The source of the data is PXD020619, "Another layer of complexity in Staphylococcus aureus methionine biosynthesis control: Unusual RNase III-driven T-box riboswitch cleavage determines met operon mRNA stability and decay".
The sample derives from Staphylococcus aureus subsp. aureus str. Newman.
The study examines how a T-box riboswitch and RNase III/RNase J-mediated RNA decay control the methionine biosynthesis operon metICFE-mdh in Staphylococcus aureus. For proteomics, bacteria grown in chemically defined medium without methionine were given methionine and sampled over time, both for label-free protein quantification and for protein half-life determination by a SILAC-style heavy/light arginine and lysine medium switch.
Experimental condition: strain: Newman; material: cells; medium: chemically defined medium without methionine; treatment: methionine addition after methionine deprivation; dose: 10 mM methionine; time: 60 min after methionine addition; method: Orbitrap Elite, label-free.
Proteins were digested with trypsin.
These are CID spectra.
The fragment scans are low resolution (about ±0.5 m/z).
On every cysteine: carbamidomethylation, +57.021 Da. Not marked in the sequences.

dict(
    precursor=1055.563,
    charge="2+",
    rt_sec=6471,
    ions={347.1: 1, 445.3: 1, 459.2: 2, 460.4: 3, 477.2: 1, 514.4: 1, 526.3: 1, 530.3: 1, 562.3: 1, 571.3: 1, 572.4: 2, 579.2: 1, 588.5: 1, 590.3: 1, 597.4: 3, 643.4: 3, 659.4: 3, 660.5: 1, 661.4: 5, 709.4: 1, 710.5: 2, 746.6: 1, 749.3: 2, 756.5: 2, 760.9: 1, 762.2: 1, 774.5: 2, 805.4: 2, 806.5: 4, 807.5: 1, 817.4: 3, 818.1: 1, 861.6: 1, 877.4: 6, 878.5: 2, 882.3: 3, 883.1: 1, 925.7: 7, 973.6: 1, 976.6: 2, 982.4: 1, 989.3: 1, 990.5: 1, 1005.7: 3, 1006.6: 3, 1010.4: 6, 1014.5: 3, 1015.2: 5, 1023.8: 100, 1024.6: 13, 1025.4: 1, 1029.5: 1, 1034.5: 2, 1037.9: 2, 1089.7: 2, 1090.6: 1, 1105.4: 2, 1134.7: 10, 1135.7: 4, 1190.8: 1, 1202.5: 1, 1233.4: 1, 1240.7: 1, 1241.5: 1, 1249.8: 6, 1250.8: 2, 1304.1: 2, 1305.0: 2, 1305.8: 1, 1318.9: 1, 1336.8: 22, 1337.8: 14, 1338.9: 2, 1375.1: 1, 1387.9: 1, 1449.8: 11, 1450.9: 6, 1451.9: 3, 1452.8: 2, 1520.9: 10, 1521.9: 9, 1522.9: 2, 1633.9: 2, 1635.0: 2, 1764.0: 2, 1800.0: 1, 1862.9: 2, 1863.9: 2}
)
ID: M[+15.9949]LSEIAISDEKAFAQLVTK
ID confidence: 99%
Other possibilities: none in contention
Mods: oxidation on M1
Intensity explained: 38%
Bonds covered: 11 of 18
From protein: Large ribosomal subunit protein bL20 (rplT, A6QHL2)
Species: Staphylococcus aureus
Precursor neutral mass: 2109.111 Da
Residues whose order the peaks leave open: M1-L2, S3-I5, A14-Q15, L16-K19
Peak annotations:
y4	460.4
y6	659.4
y7	806.5
y8	877.4
y9	1005.7
y10	1134.7
y11	1249.8
y12	1336.8
y13	1449.8
y14	1520.9
y17++	925.7
b6	661.4
b7	774.5
b6-H2O	643.4
y6 iso1	660.5
y7 iso1	807.5
y8 iso1	878.5
y10 iso1	1135.7
y11 iso1	1250.8
y12 iso1	1337.8
y13 iso1	1450.9
y14 iso1	1521.9